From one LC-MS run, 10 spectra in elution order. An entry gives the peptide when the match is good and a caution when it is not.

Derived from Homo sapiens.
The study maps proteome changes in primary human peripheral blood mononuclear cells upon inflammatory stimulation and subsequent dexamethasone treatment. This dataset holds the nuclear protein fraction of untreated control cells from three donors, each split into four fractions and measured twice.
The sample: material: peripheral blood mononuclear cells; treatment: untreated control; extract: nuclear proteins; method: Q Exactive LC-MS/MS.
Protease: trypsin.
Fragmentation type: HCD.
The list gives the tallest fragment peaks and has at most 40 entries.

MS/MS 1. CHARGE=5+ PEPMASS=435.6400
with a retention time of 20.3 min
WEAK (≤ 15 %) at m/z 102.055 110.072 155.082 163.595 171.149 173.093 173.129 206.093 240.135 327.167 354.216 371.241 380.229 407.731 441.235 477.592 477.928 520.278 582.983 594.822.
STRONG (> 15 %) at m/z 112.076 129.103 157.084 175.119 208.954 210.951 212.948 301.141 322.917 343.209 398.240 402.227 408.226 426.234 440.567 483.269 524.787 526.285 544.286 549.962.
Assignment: [Acetyl]-KGTVVAEKDRPHEGTRPVR
Chance of being right: 99%
Mods: acetylation on the N-terminus
Chemical formula: C92H156N32O29
From protein: Coronin-1A (CORO1A, P31146)
Peak assignments: y12 3+ = 483.269 | y6 2+ = 343.209 | y13 3+ = 526.285 | y9 2+ = 524.787 | y1 = 175.119 | y11 3+ = 440.567 | y10 3+ = 402.227 | E immonium = 102.055 | y15 3+ = 582.983 | y7 2+ = 407.731 | y3 = 371.241 | H immonium = 110.072 | y3-NH3 = 354.216

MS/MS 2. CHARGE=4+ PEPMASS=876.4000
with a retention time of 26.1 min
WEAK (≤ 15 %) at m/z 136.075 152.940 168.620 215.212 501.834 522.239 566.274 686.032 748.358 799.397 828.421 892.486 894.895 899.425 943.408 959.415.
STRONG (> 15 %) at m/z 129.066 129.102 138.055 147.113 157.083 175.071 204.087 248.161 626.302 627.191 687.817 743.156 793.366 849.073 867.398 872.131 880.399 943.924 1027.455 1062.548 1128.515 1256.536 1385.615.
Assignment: SSSKDSRPSQAAGDNQGDEAKEQTFSGGTSQDTK at M+1
Chance of being right: 90%
Mods: none
Chemical formula: C138H221N45O62
From protein: Thyroid hormone receptor-associated protein 3 (THRAP3, Q9Y2W1)
Peak assignments: y1-H2O = 129.102 | y2 = 248.161 | y9 = 880.399 | y8 = 793.366 | y11 = 1128.515 | y10 = 1027.455 | b14 2+ = 687.817 | b2 = 175.071 | y13 = 1385.615 | y1 = 147.113 | internal AG = 129.066 | b7 = 748.358 | b18 2+ = 894.895 | y18 2+ = 943.408 | b19 2+ = 959.415 | b11 2+ = 566.274 | b10-NH3 2+ = 522.239

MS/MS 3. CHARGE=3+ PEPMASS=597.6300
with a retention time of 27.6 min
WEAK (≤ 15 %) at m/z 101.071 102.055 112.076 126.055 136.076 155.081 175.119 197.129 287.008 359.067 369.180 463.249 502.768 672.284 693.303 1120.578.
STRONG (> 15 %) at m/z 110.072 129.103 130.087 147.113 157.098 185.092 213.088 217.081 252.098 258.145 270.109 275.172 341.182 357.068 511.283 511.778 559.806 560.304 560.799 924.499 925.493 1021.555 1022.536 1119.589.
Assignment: DPGVSESPPPGRQPN[Deamidated]QK
Chance of being right: 70%
Not ruled out: DPGVSESPPPGRQ[Deamidated]PNQK (20%)
Same sequence; the site is what is uncertain.
From protein: Pro-interleukin-16 (IL16, Q14005)
Peak assignments, taking the likeliest candidate: y1-H2O = 129.103 | b3 = 270.109 | a2 = 185.092 | b2 = 213.088 | y10 2+ = 560.304 | y9 2+ = 511.778 | a4 = 341.182 | y8 = 925.493 | y9 = 1022.536 | internal GV = 157.098 | y2 = 275.172 | y1 = 147.113 | y2-NH3 = 258.145 | b3-H2O = 252.098 | y10 = 1119.589 | internal SE = 217.081 | y1-NH3 = 130.087 | internal PG = 155.081 | y8 2+ = 463.249 | b4 = 369.180 | E immonium = 102.055 | Q immonium = 101.071 | b7 = 672.284

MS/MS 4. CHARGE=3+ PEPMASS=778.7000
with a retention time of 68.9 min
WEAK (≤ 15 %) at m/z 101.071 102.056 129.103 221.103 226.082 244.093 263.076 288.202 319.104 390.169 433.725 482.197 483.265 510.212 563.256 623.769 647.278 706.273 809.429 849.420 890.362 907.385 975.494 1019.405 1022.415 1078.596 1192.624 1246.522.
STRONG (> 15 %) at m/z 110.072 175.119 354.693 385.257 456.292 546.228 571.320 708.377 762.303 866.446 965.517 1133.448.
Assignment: [Acetyl]-M[Oxidation]HDLNTDQENLVGTHDAPIR
Chance of being right: 99%
Mods: acetylation on the N-terminus and oxidation on M1
Chemical formula: C96H152N30O36S
From protein: Mitotic checkpoint protein BUB3 (BUB3, O43684)
Peak assignments: y8 = 866.446 | y4 = 456.292 | y9 = 965.517 | H immonium = 110.072 | y5 = 571.320 | y1 = 175.119 | y6 2+ = 354.693 | y6 = 708.377 | y3 = 385.257 | internal DQ = 244.093 | y7 = 809.429 | E immonium = 102.056 | y8 2+ = 433.725 | Q immonium = 101.071 | y2 = 288.202 | y9 2+ = 483.265 | y10 = 1078.596 | y11 = 1192.624 | y8-NH3 = 849.420

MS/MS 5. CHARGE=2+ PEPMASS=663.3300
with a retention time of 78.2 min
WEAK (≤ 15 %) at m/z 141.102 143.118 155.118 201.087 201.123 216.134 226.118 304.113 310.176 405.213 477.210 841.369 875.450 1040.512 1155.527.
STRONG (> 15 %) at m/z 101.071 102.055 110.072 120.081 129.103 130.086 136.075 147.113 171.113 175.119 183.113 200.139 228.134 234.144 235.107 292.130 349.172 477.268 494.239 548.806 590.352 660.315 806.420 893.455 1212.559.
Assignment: IGN[Deamidated]FSTDIKDSK
Chance of being right: 99%
Mods: deamidation on N3
Chemical formula: C57H92N14O22
From protein: Plastin-2 (LCP1, P13796)
Peak assignments: y1-H2O = 129.103 | F immonium = 120.081 | y8 = 893.455 | y2 = 234.144 | y1 = 147.113 | y5 = 590.352 | y4 = 477.268 | y1-NH3 = 130.086 | b2 = 171.113 | y7 = 806.420 | y3 = 349.172 | y11 = 1212.559 | a2 = 143.118 | internal STD = 304.113 | y9 = 1040.512 | y2-H2O = 216.134 | y8-H2O = 875.450

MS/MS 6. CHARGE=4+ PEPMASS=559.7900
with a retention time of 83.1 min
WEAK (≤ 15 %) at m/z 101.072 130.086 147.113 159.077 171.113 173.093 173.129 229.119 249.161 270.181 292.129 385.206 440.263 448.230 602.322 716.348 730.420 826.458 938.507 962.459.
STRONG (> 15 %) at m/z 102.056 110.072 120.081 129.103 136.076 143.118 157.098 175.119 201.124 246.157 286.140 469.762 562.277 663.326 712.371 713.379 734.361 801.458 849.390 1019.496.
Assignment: LYKEELEQTYHAKLENAR at M+1
Chance of being right: 90%
Mods: none
Chemical formula: C99H155N27O32
From protein: Lamin-B1 (LMNB1, P20700)
Peak assignments: Y immonium = 136.076 | b5 = 663.326 | y1 = 175.119 | H immonium = 110.072 | y2 = 246.157 | y8 2+ = 469.762 | y7 = 801.458 | E immonium = 102.056 | y5 = 602.322 | a2 = 249.161 | Q immonium = 101.072 | y6 = 730.420 | y8 = 938.507

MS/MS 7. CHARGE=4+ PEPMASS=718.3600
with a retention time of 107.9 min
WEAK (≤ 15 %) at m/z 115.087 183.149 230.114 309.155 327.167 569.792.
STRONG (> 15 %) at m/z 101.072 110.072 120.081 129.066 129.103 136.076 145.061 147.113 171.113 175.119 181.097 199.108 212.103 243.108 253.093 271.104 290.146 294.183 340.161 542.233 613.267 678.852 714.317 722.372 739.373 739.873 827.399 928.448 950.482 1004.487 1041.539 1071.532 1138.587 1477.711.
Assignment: GSSGPTQINQVVSHPNQPLTITAHDDR at M+1
Chance of being right: 90%
Mods: none
Chemical formula: C120H193N39O43
From protein: Striatin-4 (STRN4, Q9NRL3)
Peak assignments: y6 = 714.317 | H immonium = 110.072 | y2 = 290.146 | y1 = 175.119 | y8 = 928.448 | y10 = 1138.587 | y7 = 827.399 | y5 = 613.267 | internal NQ = 243.108 | Q immonium = 101.072 | internal PNQ = 340.161 | y4 = 542.233 | internal PN = 212.103 | internal PT-CO = 171.113 | y13 2+ isotope = 739.873 | b4-H2O = 271.104 | internal HD = 253.093 | y13 2+ = 739.373 | y19 2+ = 1071.532 | internal PT = 199.108 | internal PT-H2O = 181.097 | y17 2+ = 950.482 | b2 = 145.061 | y9 = 1041.539 | y10 2+ = 569.792 | internal TQ = 230.114 | internal PTQ = 327.167 | internal PTQ-H2O = 309.155

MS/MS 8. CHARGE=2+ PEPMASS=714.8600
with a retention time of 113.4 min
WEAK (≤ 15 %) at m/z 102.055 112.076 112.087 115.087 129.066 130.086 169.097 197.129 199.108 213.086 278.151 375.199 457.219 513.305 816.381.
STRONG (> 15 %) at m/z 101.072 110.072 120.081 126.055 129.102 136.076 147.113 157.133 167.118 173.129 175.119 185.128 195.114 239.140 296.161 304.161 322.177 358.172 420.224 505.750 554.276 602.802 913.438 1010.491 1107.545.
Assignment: [Gln->pyro-Glu]-QLPPPPTPANEER
Chance of being right: 99%
Mods: cyclisation to pyroglutamate on the N-terminus
Chemical formula: C63H97N17O21
From protein: Actin nucleation-promoting factor WAS (WAS, P42768)
Peak assignments: y9 = 1010.491 | y9 2+ = 505.750 | y8 = 913.438 | y1 = 175.119 | y10 2+ = 554.276 | y10 = 1107.545 | b3 = 322.177 | internal PP = 195.114 | y11 2+ = 602.802 | y6 2+ = 358.172 | y2 = 304.161 | Q immonium = 101.072 | internal PPT = 296.161 | internal PP-CO = 167.118 | E immonium = 102.055 | internal PT = 199.108 | a2 = 197.129 | internal PA = 169.097 | y7 = 816.381 | R-NH3 immonium = 112.087 | y8 2+ = 457.219 | internal PPT-H2O = 278.151

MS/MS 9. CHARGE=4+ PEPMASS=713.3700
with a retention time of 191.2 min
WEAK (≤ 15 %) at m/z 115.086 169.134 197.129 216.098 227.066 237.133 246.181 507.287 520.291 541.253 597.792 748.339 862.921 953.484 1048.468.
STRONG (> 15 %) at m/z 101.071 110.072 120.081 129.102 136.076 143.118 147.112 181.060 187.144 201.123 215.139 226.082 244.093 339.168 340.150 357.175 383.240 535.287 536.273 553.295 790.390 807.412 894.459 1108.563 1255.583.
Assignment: QDIITLQDPTNLDKFNVSNFYHVK at M+1
Chance of being right: 85%
Mods: none
Chemical formula: C129H197N33O40
From protein: RING-type E3 ubiquitin-protein ligase PPIL2 (PPIL2, Q13356)
Peak assignments: H immonium = 110.072 | y1-H2O = 129.102 | b2 = 244.093 | Y immonium = 136.076 | b3 = 357.175 | F immonium = 120.081 | b5-H2O = 553.295 | y7 = 894.459 | internal IT-CO = 187.144 | b10-NH3 = 1108.563 | b2-H2O = 226.082 | a1 = 101.071 | y1 = 147.112 | y3 = 383.240 | b3-H2O = 339.168 | internal IT = 215.139 | y6-NH3 = 790.390 | b3-NH3 = 340.150 | y6 = 807.412 | y2 = 246.181 | a2 = 216.098 | y16-NH3 2+ = 953.484 | internal HV = 237.133 | b2-NH3 = 227.066 | internal IT-H2O = 197.129

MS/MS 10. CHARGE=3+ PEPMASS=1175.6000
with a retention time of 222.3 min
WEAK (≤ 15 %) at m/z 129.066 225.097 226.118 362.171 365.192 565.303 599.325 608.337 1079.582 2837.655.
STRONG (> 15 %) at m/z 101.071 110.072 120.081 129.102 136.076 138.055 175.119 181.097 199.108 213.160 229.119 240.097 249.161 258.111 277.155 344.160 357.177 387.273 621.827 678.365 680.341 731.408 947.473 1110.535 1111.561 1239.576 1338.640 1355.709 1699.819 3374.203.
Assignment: LNHSLDKGTLYIVEQIPTYVEYSEQTDVLR at M+1
Chance of being right: 55%
Not ruled out: LNHSLDKGTLYIVEQ[Deamidated]IPTYVEYSEQTDVLR (30%)
The extra dalton could be deamidation or an isotope peak.
From protein: Phospholipase B-like 1 (PLBD1, Q6P4A8)
Peak assignments, taking the likeliest candidate: y14 = 1699.819 | Y immonium = 136.076 | b11 2+ = 621.827 | H immonium = 110.072 | y10 = 1239.576 | b12 2+ = 678.365 | y1 = 175.119 | y9 = 1110.535 | y3 = 387.273 | internal LD = 229.119 | y8 = 947.473 | internal PT = 199.108 | internal PT-H2O = 181.097 | b12 = 1355.709 | internal LY-CO = 249.161 | internal VEQ = 357.177 | b6 = 680.341 | y6 = 731.408 | internal LY = 277.155 | Q immonium = 101.071 | internal IV = 213.160 | y11 = 1338.640 | internal PTY-H2O = 344.160 | b5 = 565.303 | b3 = 365.192 | internal PTY = 362.171 | internal HS = 225.097 | b10 = 1079.582